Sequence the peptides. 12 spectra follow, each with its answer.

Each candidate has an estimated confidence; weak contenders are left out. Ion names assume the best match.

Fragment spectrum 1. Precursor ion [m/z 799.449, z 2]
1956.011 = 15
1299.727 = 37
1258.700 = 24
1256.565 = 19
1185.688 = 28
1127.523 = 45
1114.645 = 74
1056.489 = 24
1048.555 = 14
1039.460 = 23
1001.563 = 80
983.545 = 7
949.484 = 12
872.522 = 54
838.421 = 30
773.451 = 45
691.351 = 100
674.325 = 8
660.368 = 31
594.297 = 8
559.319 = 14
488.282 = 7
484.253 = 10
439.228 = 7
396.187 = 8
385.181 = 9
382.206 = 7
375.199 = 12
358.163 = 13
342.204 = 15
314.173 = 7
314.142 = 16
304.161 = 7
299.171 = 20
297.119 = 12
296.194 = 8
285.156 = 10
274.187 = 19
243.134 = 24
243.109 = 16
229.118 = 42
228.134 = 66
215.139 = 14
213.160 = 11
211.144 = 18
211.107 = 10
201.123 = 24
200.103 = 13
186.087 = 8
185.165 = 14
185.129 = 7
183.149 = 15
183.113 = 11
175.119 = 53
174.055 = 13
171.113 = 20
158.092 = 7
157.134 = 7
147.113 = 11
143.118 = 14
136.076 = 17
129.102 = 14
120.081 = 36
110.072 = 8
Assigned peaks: 175.119 = y1 +R, 304.161 = y2 +E, 375.199 = y3 +A, 488.282 = y4 +L, 559.319 = y5 +A, 660.368 = y6 +T, 773.451 = y7 +L, 872.522 = y8 +V, 1001.563 = y9 +E, 1114.645 = y10 +L, 1185.688 = y11 +A, 1299.727 = y12 +N, 171.113 = b2 +VA, 299.171 = b3 +Q, 484.253 = b5 +NA, 158.092 = y1-NH3, 983.545 = y9-H2O, 396.187 = b4-NH3, 143.118 = a2, 314.173 = internal-ALE, 342.204 = internal-LEV, 385.181 = internal-AQNA
Sequence: VAQNALEVLTALAER [near certain, 99%]
Mods: none; Monoisotopic mass: 1596.8835 Da; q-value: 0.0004

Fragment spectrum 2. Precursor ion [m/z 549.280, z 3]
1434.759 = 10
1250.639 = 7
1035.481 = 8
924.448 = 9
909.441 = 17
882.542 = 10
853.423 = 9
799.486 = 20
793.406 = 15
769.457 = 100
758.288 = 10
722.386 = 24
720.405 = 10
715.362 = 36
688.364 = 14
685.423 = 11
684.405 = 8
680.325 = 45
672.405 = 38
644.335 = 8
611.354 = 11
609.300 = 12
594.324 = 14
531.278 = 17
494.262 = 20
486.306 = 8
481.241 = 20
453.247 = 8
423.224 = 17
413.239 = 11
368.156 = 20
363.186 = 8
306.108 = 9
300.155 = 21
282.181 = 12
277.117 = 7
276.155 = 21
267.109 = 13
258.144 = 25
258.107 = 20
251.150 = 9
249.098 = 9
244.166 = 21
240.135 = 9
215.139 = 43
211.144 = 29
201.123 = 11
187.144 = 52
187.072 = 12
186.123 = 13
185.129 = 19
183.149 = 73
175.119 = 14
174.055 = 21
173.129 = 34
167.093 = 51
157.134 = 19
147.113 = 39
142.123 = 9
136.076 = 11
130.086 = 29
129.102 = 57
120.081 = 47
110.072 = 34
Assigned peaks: 147.113 = y1 +K, 276.155 = y2 +E, 423.224 = y3 +F, 494.262 = y4 +A, 680.325 = y6 +GE, 793.406 = y7 +L, 924.448 = y8 +M, 215.139 = b2 +LT, 481.241 = b4 +EH, 594.324 = b5 +I, 722.386 = b6 +Q, 853.423 = b7 +M, 129.102 = y1-H2O, 130.086 = y1-NH3, 258.144 = y2-H2O, 1035.481 = y9-NH3, 187.144 = a2, 453.247 = a4, 258.107 = internal-GEA, 300.155 = internal-LGE, 368.156 = internal-TEH, 110.072 = imm. H, 120.081 = imm. F
Sequence: LTEHIQMLGEAFEK [near certain, 99%]
Mods: none; Monoisotopic mass: 1644.8181 Da; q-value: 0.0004

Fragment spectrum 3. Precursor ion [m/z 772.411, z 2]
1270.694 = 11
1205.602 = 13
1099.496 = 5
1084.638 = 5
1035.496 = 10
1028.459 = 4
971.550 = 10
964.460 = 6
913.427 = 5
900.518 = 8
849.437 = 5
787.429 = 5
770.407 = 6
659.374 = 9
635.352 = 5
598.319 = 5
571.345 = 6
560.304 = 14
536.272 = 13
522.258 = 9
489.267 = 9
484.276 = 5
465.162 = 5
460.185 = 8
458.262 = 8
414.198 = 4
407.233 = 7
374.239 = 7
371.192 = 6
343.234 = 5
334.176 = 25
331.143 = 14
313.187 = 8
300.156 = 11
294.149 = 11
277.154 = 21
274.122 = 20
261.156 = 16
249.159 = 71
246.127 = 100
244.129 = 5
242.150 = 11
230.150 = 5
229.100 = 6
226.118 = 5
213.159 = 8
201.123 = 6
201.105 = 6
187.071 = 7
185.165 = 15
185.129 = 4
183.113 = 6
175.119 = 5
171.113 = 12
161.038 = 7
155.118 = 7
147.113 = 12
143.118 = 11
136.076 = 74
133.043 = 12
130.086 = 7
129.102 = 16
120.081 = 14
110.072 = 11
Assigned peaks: 147.113 = y1 +K, 261.156 = y2 +N, 374.239 = y3 +I, 489.267 = y4 +D, 560.304 = y5 +A, 659.374 = y6 +V, 787.429 = y7 +Q, 900.518 = y8 +L, 971.550 = y9 +A, 1084.638 = y10 +L, 1270.694 = y12 +GE, 274.122 = b2 +C[Carbamidomethyl]I, 331.143 = b3 +G, 460.185 = b4 +E, 129.102 = y1-H2O, 130.086 = y1-NH3, 244.129 = y2-NH3, 770.407 = y7-NH3, 133.043 = a1, 246.127 = a2, 300.156 = internal-IGE, 313.187 = internal-ALQ, 371.192 = internal-GELA, 414.198 = internal-QVAD
Sequence: C[Carbamidomethyl]IGELALQVADINK [near certain, 99%]
Mods: carbamidomethylation on C1; Monoisotopic mass: 1542.8076 Da; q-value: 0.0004

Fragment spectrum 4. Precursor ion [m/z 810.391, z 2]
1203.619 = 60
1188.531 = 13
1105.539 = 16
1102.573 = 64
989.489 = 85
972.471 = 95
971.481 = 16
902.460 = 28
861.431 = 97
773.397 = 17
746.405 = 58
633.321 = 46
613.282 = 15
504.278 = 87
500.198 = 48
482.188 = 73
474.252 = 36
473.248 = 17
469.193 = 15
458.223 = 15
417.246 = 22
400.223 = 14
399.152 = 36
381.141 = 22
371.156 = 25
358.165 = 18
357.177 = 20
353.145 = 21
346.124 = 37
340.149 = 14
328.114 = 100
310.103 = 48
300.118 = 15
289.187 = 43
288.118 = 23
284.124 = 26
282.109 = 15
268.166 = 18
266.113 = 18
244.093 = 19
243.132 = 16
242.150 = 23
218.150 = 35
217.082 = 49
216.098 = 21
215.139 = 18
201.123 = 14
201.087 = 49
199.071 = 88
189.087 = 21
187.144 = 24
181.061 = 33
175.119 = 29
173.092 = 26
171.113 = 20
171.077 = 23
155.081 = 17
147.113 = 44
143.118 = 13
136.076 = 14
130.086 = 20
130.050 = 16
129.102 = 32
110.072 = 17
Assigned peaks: 147.113 = y1 +K, 218.150 = y2 +A, 289.187 = y3 +A, 417.246 = y4 +Q, 504.278 = y5 +S, 633.321 = y6 +E, 746.405 = y7 +L, 861.431 = y8 +D, 989.489 = y9 +Q, 1102.573 = y10 +L, 1203.619 = y11 +T, 217.082 = b2 +ES, 346.124 = b3 +E, 129.102 = y1-H2O, 130.086 = y1-NH3, 201.123 = y2-NH3, 400.223 = y4-NH3, 971.481 = y9-H2O, 972.471 = y9-NH3, 199.071 = b2-H2O, 328.114 = b3-H2O, 399.152 = b4-H2O, 500.198 = b5-H2O, 613.282 = b6-H2O, 189.087 = a2, 155.081 = internal-AT-H2O, 173.092 = internal-AT, 187.144 = internal-TL-CO, 201.087 = internal-EA, 215.139 = internal-TL, 216.098 = internal-SQ, 242.150 = internal-LQ, 243.132 = internal-LE, 244.093 = internal-QD, 288.118 = internal-SEA, 357.177 = internal-LQD, 458.223 = internal-TLQD
Sequence: ESEATLQDLESQAAK [near certain, 99%]
Mods: none; Monoisotopic mass: 1618.7686 Da; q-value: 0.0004

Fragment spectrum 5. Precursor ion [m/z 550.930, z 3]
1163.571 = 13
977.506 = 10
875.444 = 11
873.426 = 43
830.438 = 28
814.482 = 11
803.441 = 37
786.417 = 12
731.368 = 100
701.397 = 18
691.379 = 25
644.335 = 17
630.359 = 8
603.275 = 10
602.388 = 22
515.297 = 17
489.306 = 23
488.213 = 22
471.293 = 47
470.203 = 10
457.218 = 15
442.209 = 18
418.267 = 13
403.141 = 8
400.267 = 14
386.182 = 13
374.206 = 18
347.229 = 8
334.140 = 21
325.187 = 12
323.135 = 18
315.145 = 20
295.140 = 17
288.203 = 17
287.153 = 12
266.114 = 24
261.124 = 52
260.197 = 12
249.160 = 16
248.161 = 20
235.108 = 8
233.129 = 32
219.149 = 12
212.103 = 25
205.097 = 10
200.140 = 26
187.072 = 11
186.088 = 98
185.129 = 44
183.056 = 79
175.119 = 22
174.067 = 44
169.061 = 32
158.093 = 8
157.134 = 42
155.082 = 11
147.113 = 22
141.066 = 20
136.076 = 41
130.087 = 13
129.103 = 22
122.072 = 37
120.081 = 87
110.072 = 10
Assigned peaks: 147.113 = y1 +K, 400.267 = y3 +RP, 515.297 = y4 +D, 644.335 = y5 +E, 731.368 = y6 +S, 830.438 = y7 +V, 977.506 = y8 +F, 1163.571 = y10 +AD, 187.072 = b2 +EG, 488.213 = b5 +PGF, 129.103 = y1-H2O, 130.087 = y1-NH3, 169.061 = b2-H2O, 266.114 = b3-H2O, 323.135 = b4-H2O, 470.203 = b5-H2O, 212.103 = internal-GPG, 334.140 = internal-FAD, 120.081 = imm. F
Sequence: EGPGFADFVSEDRPK [near certain, 99%]
Mods: none; Monoisotopic mass: 1649.7686 Da; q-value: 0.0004

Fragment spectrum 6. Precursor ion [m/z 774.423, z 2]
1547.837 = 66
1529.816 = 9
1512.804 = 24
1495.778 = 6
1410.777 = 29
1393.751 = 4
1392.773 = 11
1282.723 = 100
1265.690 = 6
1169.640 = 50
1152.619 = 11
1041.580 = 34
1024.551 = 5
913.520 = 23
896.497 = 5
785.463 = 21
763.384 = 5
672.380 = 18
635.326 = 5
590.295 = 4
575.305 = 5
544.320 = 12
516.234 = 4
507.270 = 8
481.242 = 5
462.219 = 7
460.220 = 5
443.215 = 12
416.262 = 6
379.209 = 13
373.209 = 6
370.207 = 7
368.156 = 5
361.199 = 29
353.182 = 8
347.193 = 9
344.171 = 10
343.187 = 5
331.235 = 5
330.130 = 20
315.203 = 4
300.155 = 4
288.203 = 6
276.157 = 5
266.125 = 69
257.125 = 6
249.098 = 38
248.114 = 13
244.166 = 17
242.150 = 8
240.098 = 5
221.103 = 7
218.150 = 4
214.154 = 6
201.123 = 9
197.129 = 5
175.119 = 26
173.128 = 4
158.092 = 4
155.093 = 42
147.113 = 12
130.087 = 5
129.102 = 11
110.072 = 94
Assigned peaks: 175.119 = y1 +R, 288.203 = y2 +L, 416.262 = y3 +Q, 544.320 = y4 +Q, 672.380 = y5 +Q, 785.463 = y6 +L, 913.520 = y7 +Q, 1041.580 = y8 +Q, 1169.640 = y9 +Q, 1282.723 = y10 +L, 1410.777 = y11 +Q, 266.125 = b2 +HQ, 379.209 = b3 +L, 507.270 = b4 +Q, 635.326 = b5 +Q, 763.384 = b6 +Q, 158.092 = y1-NH3, 896.497 = y7-NH3, 1024.551 = y8-NH3, 1152.619 = y9-NH3, 1265.690 = y10-NH3, 1393.751 = y11-NH3, 248.114 = b2-H2O, 249.098 = b2-NH3, 361.199 = b3-H2O, 1547.837 = precursor, 214.154 = internal-QL-CO, 242.150 = internal-QL, 257.125 = internal-QQ, 370.207 = internal-QLQ, 110.072 = imm. H
Sequence: HQLQQQLQQQLR [near certain, 99%]
Mods: none; Monoisotopic mass: 1546.8328 Da; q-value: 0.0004

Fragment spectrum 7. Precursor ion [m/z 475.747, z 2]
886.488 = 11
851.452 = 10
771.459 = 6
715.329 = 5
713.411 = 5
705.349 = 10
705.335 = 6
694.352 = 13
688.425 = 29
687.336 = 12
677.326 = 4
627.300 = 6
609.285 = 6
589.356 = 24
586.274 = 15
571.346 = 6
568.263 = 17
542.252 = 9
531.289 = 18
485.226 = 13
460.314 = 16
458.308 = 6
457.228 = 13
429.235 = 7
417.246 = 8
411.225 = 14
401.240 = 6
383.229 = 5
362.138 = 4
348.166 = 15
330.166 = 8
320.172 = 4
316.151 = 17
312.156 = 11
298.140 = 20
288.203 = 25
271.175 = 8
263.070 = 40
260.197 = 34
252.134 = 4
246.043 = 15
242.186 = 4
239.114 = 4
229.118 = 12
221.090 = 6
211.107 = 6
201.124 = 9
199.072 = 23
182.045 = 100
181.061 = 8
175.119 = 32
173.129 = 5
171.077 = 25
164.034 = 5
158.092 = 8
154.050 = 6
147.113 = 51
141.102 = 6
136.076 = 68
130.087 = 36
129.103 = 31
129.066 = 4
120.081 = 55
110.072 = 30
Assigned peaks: 147.113 = y1 +K, 260.197 = y2 +I, 460.314 = y4 +SI, 589.356 = y5 +E, 688.425 = y6 +V, 263.070 = b2 +DM[Oxidation], 362.138 = b3 +V, 129.103 = y1-H2O, 130.087 = y1-NH3, 242.186 = y2-H2O, 571.346 = y5-H2O, 771.459 = y7-CH4SO, 199.072 = b2-CH4SO, 298.140 = b3-CH4SO, 627.300 = b6-CH4SO, 312.156 = internal-ESI-H2O, 316.151 = internal-VES, 330.166 = internal-ESI, 429.235 = internal-VESI
Sequence: DM[Oxidation]VESIIK [near certain, 99%]
Mods: oxidation on M2; Monoisotopic mass: 949.4790 Da; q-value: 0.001

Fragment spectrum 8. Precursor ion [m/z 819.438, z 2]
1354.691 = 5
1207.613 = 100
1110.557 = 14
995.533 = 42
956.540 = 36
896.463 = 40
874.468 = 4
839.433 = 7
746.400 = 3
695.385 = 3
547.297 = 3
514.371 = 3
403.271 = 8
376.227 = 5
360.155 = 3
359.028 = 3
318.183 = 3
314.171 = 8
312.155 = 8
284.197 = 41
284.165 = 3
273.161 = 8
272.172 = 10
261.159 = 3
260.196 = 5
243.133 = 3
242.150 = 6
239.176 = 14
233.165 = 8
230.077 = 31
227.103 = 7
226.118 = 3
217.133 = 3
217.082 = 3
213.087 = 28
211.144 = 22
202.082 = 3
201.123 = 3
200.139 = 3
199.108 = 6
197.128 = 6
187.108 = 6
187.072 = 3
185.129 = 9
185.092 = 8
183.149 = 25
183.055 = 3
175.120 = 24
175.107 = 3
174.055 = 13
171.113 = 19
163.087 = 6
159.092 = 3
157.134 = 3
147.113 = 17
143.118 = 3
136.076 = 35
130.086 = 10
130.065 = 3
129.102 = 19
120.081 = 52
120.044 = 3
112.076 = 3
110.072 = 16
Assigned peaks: 175.120 = y1 +R, 272.172 = y2 +P, 695.385 = y5 +YFL, 839.433 = y7 +GS, 896.463 = y8 +G, 995.533 = y9 +V, 1110.557 = y10 +D, 1207.613 = y11 +P, 1354.691 = y12 +F, 171.113 = b2 +IG, 284.197 = b3 +L, 143.118 = a2, 183.149 = internal-LP-CO, 185.092 = internal-PD-CO, 202.082 = internal-GGS, 211.144 = internal-LP, 213.087 = internal-PD, 233.165 = internal-LF-CO, 261.159 = internal-LF, 312.155 = internal-PDV, 318.183 = internal-GLF, 360.155 = internal-FPD, 120.081 = imm. F, 136.076 = imm. Y
Sequence: IGLFPDVGGSYFLPR [near certain, 99%]
Mods: none; Monoisotopic mass: 1636.8613 Da; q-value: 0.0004

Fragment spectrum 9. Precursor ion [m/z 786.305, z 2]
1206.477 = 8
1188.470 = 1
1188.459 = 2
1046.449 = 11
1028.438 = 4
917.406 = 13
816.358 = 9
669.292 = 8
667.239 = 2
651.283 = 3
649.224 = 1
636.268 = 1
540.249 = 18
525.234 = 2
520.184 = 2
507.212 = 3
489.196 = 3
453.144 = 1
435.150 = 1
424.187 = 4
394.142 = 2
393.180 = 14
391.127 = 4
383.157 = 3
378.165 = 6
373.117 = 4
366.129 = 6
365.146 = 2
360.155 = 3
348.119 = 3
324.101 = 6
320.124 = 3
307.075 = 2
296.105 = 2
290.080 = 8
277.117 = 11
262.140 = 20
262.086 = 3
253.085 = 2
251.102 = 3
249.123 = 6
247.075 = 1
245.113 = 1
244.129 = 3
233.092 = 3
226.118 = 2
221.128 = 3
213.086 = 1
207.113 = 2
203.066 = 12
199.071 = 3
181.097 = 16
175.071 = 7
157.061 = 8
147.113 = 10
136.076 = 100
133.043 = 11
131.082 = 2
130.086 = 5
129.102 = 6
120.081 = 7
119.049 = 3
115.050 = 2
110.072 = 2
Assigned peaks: 147.113 = y1 +K, 262.140 = y2 +D, 393.180 = y3 +M, 540.249 = y4 +F, 669.292 = y5 +E, 816.358 = y6 +F, 917.406 = y7 +T, 1046.449 = y8 +E, 1206.477 = y9 +C[Carbamidomethyl], 203.066 = b2 +SD, 366.129 = b3 +Y, 129.102 = y1-H2O, 130.086 = y1-NH3, 244.129 = y2-H2O, 245.113 = y2-NH3, 651.283 = y5-H2O, 1028.438 = y8-H2O, 1188.470 = y9-H2O, 348.119 = b3-H2O, 175.071 = a2, 221.128 = internal-TF-CO, 247.075 = internal-MD, 249.123 = internal-TF, 262.086 = internal-C[Carbamidomethyl]E-CO, 277.117 = internal-FE, 290.080 = internal-C[Carbamidomethyl]E, 296.105 = internal-YC[Carbamidomethyl]-CO, 324.101 = internal-YC[Carbamidomethyl], 360.155 = internal-ETF-H2O, 373.117 = internal-C[Carbamidomethyl]ET-H2O, 378.165 = internal-ETF, 391.127 = internal-C[Carbamidomethyl]ET, 394.142 = internal-FMD, 424.187 = internal-FEF, 453.144 = internal-YC[Carbamidomethyl]E, 525.234 = internal-TFEF, 120.081 = imm. F, 133.043 = imm. C(cam), 136.076 = imm. Y
Sequence: SDYC[Carbamidomethyl]ETFEFMDK [near certain, 99%]
Mods: carbamidomethylation on C4; Monoisotopic mass: 1570.5956 Da; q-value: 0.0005

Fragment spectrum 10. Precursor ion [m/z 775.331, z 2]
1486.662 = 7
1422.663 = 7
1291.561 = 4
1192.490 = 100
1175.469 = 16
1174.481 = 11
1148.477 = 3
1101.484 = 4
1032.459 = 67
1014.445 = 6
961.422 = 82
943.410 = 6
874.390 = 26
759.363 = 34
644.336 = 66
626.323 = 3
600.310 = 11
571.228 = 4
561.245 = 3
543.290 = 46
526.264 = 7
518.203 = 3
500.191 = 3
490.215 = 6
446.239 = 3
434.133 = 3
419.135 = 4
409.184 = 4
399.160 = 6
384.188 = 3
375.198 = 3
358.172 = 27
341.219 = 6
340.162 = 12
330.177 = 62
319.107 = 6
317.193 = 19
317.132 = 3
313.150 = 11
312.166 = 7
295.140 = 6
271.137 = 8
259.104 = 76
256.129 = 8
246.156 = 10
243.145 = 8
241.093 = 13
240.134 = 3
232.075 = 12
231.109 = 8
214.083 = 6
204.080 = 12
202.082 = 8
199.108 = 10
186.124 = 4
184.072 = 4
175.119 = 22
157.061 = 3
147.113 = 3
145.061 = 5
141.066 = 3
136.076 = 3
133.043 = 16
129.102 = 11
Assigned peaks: 175.119 = y1 +R, 246.156 = y2 +A, 317.193 = y3 +A, 446.239 = y4 +E, 543.290 = y5 +P, 644.336 = y6 +T, 759.363 = y7 +D, 874.390 = y8 +D, 961.422 = y9 +S, 1032.459 = y10 +A, 1192.490 = y11 +C[Carbamidomethyl], 1291.561 = y12 +V, 145.061 = b2 +SG, 202.082 = b3 +G, 259.104 = b4 +G, 358.172 = b5 +V, 518.203 = b6 +C[Carbamidomethyl], 526.264 = y5-NH3, 626.323 = y6-H2O, 943.410 = y9-H2O, 1014.445 = y10-H2O, 1174.481 = y11-H2O, 1175.469 = y11-NH3, 184.072 = b3-H2O, 241.093 = b4-H2O, 340.162 = b5-H2O, 500.191 = b6-H2O, 571.228 = b7-H2O, 231.109 = a4, 330.177 = a5, 199.108 = internal-TP, 204.080 = internal-C[Carbamidomethyl]A-CO, 232.075 = internal-C[Carbamidomethyl]A, 319.107 = internal-C[Carbamidomethyl]AS, 434.133 = internal-C[Carbamidomethyl]ASD, 133.043 = imm. C(cam)
Sequence: SGGGVC[Carbamidomethyl]ASDDTPEAAR [near certain, 99%]
Mods: carbamidomethylation on C6; Monoisotopic mass: 1548.6474 Da; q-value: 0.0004

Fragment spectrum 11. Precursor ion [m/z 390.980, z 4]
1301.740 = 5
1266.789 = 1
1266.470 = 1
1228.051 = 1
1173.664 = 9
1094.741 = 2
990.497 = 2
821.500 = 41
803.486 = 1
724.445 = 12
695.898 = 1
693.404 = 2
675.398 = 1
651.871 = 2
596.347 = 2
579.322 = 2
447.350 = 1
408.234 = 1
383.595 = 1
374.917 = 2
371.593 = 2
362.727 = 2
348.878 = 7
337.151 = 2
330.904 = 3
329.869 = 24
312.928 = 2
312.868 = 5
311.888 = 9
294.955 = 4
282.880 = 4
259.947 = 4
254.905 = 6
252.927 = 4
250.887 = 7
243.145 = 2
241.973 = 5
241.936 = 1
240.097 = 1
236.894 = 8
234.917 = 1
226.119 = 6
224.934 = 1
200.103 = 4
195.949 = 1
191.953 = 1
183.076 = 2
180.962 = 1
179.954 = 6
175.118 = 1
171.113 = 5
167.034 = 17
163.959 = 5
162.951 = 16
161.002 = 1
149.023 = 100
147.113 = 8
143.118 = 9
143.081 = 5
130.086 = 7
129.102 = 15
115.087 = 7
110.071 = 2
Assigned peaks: 147.113 = y1 +K, 724.445 = y7, 362.727 = y7²⁺, 821.500 = y8 +P, 596.347 = y11²⁺ +QNK, 695.898 = y13²⁺ +AQ, 171.113 = b2 +VA, 129.102 = y1-H2O, 130.086 = y1-NH3, 651.871 = y12-NH3²⁺, 143.118 = a2, 408.234 = internal-PPGR
Sequence: VAAQQNKPPGRPAVK [very likely, 90%]
Mods: none; Monoisotopic mass: 1559.8896 Da; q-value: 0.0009

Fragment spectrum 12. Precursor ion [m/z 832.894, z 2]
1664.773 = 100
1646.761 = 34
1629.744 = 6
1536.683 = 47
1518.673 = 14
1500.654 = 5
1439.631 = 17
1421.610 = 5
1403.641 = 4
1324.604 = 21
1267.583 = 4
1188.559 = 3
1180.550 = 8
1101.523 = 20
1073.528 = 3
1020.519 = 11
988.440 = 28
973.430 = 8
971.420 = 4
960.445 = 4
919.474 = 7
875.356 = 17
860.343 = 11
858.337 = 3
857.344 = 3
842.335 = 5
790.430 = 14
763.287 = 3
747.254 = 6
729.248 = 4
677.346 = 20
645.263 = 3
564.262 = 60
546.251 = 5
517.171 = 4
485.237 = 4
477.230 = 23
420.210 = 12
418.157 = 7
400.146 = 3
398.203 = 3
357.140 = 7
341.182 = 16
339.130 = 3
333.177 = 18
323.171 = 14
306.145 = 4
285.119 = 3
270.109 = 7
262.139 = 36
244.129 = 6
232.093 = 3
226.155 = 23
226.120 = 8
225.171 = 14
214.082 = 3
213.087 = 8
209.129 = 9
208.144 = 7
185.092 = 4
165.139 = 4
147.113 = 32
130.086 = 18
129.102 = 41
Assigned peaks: 147.113 = y1 +K, 262.139 = y2 +D, 333.177 = y3 +A, 420.210 = y4 +S, 477.230 = y5 +G, 564.262 = y6 +S, 677.346 = y7 +I, 790.430 = y8 +L, 919.474 = y9 +E, 1020.519 = y10 +T, 1180.550 = y11 +C[Carbamidomethyl], 1267.583 = y12 +S, 1324.604 = y13 +G, 1439.631 = y14 +D, 1536.683 = y15 +P, 226.155 = b2 +KP, 341.182 = b3 +D, 398.203 = b4 +G, 485.237 = b5 +S, 645.263 = b6 +C[Carbamidomethyl], 875.356 = b8 +TE, 988.440 = b9 +L, 1101.523 = b10 +I, 1188.559 = b11 +S, 1403.641 = b14 +GSA, 1518.673 = b15 +D, 129.102 = y1-H2O, 130.086 = y1-NH3, 244.129 = y2-H2O, 546.251 = y6-H2O, 1421.610 = y14-H2O, 208.144 = b2-H2O, 209.129 = b2-NH3, 323.171 = b3-H2O, 857.344 = b8-H2O, 858.337 = b8-NH3, 971.420 = b9-NH3, 1500.654 = b15-H2O, 960.445 = a9, 1073.528 = a10, 1664.773 = precursor, 185.092 = internal-PD-CO, 213.087 = internal-PD, 214.082 = internal-SGS-H2O, 232.093 = internal-SGS, 270.109 = internal-PDG, 357.140 = internal-PDGS, 517.171 = internal-PDGSC[Carbamidomethyl]
Sequence: KPDGSC[Carbamidomethyl]TELISGSADK [near certain, 99%]
Mods: carbamidomethylation on C6; Monoisotopic mass: 1663.7723 Da; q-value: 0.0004

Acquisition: Species listed for the study: Spodoptera frugiperda and Trichoplusia ni. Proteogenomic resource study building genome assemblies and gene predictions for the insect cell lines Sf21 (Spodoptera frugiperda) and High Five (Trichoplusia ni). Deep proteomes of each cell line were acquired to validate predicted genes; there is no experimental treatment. The sample was digested using trypsin. Charge deconvolution was applied to those fragments whose charge was readable.